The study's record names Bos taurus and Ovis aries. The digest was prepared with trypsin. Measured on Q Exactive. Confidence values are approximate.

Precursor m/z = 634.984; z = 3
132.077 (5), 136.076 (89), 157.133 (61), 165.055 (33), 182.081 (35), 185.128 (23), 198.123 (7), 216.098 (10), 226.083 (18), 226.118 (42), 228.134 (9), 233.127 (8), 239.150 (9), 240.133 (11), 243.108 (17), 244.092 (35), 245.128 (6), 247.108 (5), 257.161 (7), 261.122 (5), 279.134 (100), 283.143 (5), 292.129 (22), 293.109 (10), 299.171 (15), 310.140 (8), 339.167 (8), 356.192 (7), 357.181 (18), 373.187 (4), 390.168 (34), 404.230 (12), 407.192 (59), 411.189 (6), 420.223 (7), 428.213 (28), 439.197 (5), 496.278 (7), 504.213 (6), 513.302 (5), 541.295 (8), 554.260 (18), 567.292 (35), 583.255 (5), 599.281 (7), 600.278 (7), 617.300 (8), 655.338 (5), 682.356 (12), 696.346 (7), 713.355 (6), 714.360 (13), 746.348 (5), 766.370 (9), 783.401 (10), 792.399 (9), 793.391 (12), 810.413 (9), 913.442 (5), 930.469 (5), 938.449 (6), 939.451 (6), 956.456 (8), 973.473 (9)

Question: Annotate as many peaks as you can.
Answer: y(1)+ 182.081; y(2)+ 310.140; y(3)+ 407.192; y(4)+ 554.260; y(5)+ 682.356; y(6)+ 810.413; y(7)+ 973.473; b(2)+ 185.128; b(3)+ 299.171; b(4)+ 428.213; b(5)+ 541.295; b(6)+ 655.338; b(7)+ 783.401; b(8)+ 930.469; y(2)-H2O+ 292.129; y(2)-NH3+ 293.109; y(3)-NH3+ 390.168; y(6)-NH3+ 793.391; y(7)-NH3+ 956.456; b(4)-NH3+ 411.189; b(7)-NH3+ 766.370; b(8)-NH3+ 913.442; a(2)+ 157.133; a(5)+ 513.302; int. PQ-CO 198.123; int. NE-CO 216.098; int. NE-H2O 226.083; int. PQ 226.118; int. LN 228.134; int. NQ 243.108; int. NE 244.092; int. FP 245.128; int. QK 257.161; int. INQ 356.192; int. FPQ 373.187; int. QKF 404.230; int. YQK 420.223; int. QFY 439.197; int. FYQK 567.292; Y immonium 136.076

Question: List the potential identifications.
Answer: ALNEINQFYQKFPQY (99%)

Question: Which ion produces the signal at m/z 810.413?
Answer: It is y(6)+ at m/z 810.413: the last 6 residues (QKFPQY), charge 1+.

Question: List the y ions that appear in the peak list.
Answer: y1, y2, y3, y4, y5, y6 and y7.